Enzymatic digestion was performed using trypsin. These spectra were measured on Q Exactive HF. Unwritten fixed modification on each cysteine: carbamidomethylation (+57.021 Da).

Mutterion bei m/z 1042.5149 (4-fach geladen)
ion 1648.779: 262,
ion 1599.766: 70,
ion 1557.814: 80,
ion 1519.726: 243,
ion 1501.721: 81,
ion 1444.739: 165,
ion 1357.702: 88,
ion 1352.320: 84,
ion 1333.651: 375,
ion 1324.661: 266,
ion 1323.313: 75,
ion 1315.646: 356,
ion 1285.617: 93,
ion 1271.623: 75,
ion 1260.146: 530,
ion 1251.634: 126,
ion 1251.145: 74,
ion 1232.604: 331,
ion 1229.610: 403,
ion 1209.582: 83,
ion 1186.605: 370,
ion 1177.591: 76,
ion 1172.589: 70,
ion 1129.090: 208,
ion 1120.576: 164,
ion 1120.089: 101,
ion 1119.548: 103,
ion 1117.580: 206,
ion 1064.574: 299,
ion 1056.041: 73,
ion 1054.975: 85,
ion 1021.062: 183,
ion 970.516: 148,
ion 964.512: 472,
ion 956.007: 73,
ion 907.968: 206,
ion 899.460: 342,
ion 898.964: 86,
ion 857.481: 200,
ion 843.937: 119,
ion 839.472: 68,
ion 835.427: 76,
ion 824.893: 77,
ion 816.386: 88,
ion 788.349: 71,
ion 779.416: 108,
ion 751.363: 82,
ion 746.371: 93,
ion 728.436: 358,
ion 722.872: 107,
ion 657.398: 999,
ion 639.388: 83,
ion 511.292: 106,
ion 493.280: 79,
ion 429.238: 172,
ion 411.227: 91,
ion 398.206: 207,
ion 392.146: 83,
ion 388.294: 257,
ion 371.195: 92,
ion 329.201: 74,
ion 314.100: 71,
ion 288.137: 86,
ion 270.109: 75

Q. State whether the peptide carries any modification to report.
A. Nope.

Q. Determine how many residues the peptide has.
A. 37 residues.

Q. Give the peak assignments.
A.
657.398,y6
1260.146,y23++
964.512,y18++
1229.610,y12
1333.651,b12
1186.605,y22++
728.436,y7
1315.646,b12-H2O
1232.604,b11
1064.574,y20++
1324.661,y24++
1648.779,b14
388.294,y3
1519.726,b13
1129.090,y21++
398.206,int(PGDK)
1117.580,b10
907.968,y17++
857.481,y8
1021.062,y19++
429.238,b4
1444.739,y14
1120.576,y21-NH3++
970.516,b9
1251.634,y23-NH3++
843.937,y16++
779.416,y15++
722.872,y14++
511.292,int(PGDKL)
1120.089,y21-H2O++
371.195,int(LQE)
411.227,b4-H2O
1357.702,y13
288.137,int(TW)
898.964,y17-H2O++
1054.975,b18-H2O++
639.388,y6-H2O
392.146,int(EFD)
751.363,b13-H2O++
1501.721,b13-H2O
1557.814,y15
824.893,b14++
1177.591,y22-H2O++
835.427,y16-NH3++
270.109,int(PGD)
1251.145,y23-H2O++
329.201,y6++
1172.589,y11
839.472,y8-H2O

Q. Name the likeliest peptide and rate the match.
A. {"LSLDLYGHAFDTWEFDESILQELSKGEGEEAPGDKLK": "99%"}

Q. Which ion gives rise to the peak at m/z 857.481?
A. It is y8 at m/z 857.481: the last 8 residues (EAPGDKLK), charge 1+.